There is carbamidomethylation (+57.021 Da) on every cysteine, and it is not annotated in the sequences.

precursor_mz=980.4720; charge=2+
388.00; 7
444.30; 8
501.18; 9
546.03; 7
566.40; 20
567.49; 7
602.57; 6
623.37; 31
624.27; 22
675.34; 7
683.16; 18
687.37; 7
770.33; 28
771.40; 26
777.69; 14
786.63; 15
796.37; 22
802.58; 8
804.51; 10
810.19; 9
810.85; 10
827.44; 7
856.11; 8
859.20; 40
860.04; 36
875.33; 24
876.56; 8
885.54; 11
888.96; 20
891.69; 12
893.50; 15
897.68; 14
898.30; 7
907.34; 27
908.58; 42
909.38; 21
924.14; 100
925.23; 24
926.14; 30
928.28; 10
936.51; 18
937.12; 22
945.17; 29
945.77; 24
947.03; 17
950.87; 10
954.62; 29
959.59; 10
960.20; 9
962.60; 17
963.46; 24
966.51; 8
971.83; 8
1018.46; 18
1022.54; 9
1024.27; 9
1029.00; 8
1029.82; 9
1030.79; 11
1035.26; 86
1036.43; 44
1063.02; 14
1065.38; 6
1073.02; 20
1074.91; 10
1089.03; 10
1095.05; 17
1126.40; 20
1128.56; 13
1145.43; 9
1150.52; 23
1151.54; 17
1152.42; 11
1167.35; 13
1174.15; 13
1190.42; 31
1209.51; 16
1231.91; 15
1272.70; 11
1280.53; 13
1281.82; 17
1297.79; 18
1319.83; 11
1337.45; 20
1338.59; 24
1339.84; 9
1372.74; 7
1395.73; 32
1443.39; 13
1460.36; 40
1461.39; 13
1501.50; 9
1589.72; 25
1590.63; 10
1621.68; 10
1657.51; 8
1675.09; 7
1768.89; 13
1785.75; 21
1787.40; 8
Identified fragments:
y4+	566.40
y5+ +G	623.37
y6+ +F	770.33
y8+ +QH	1035.26
y9+ +D	1150.52
y11+ +YF	1460.36
y12+ +E	1589.72
y13++ +K	859.20
y14++ +E	924.14
b6+	810.19
b9+ +DQH	1190.42
b10+ +F	1337.45
b14+	1785.75
y8-NH3+	1018.46
y10-NH3+	1280.53
b13-NH3+	1621.68
y7+ or b7-H2O+	907.34
y4+ isotope	567.49
y8+ isotope	1036.43
y9+ isotope	1151.54
y11+ isotope	1461.39
y12+ isotope	1590.63
Possible sequences: {"LEKEYFDQHFGPFFR": "99%"}
Molecular formula: C95H126N22O24
Calculated mass: 1958.9315 Da
Error: -1.1 ppm
Intensity explained: 36%
Bond coverage: 10 of 14
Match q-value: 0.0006
Source protein: NPC intracellular cholesterol transporter 1 (NPC1, O15118)
Observed mass: 1958.929 Da
Residues the ladder does not order: Y5-F6, Q8-H9, P12-F14

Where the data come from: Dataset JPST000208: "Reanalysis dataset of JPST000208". The sample material stems from Homo sapiens. Sample conditions: material: cultured cells; health: colorectal cancer; mixed cell lines: SW480 (non-metastatic) and SW620 (metastatic). Digest: trypsin. For these measurements the instrument was LTQ Orbitrap Velos. Fragments were measured at unit resolution, so match them within 0.5 m/z.